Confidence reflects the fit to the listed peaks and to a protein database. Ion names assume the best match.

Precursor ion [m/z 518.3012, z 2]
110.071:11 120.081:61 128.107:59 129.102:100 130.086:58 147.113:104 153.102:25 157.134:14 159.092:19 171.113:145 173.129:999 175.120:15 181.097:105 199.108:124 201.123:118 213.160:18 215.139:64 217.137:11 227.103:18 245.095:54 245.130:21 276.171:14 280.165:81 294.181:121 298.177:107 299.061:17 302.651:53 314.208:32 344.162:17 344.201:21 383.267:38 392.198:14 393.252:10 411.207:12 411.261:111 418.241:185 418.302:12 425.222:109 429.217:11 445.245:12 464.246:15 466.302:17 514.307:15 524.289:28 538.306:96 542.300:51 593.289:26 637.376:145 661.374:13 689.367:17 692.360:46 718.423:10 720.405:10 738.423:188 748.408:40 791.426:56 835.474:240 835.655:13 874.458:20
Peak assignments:
a(2): 173.129
y(7): 835.474
y(6): 738.423
y(7)(2+): 418.241
y(5): 637.376
internal-PT-CO: 171.113
internal-PT: 199.108
y(2): 294.181
b(2): 201.123
internal-IPTV: 411.261
y(3): 425.222
b(3): 298.177
internal-PT-H2O: 181.097
y(1): 147.113
y(1)-H2O: 129.102
y(4): 538.306
b(3)-H2O: 280.165
F immonium: 120.081
y(1)-NH3: 130.086
internal-PTVLM: 542.300
internal-TVL: 314.208
internal-VLM: 344.201
internal-LM: 245.130
internal-VL: 213.160
internal-PTVLMF: 689.367
y(2)-H2O: 276.171
internal-LMF: 392.198
internal-TVLM: 445.245
internal-LM-CO: 217.137
y(6)-H2O: 720.405
Match: SIPTVLMFK, probability 99%
Calculated mass: 1034.5834 Da; Mass error: +4.3 ppm; Share of listed intensity explained: 82%; Bond coverage: 7 of 8; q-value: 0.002; Taxon: Brachypodium distachyon

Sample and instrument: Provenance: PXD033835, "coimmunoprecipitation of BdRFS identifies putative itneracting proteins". Biological source: Brachypodium distachyon. Sample conditions: material: leaf; health: healthy; extract: co-immunoprecipitation eluate, in-gel trypsin digest. Peptides were generated by digestion with trypsin. Fragmentation was carried out by HCD, with Q Exactive HF as the instrument.